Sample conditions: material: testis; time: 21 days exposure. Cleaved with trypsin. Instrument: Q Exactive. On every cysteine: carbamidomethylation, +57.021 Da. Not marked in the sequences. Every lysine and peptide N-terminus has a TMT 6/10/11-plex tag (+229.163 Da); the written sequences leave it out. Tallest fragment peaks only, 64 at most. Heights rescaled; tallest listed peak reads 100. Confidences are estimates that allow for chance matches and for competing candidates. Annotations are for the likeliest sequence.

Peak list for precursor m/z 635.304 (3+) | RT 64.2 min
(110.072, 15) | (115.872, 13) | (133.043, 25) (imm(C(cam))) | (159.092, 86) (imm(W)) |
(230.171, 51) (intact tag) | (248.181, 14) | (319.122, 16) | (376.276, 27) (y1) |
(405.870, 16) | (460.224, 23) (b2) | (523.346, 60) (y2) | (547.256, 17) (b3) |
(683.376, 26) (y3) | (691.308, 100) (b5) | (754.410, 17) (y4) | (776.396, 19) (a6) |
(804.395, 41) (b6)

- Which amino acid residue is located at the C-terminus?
  Lysine, written K.

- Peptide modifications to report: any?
  No, there is none to report.

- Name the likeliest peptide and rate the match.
  DDSSGICWACFK
Match confidence: 99%

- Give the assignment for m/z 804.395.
  The m/z 804.395 peak is b6, meaning the first 6 residues (DDSSGI), charge 1+.

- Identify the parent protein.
  Coactosin-like protein (cotl1, Q6PFT7), residues 19 to 30.

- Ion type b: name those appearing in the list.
  b2, b3, b5 and b6.

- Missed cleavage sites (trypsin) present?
  No missed sites.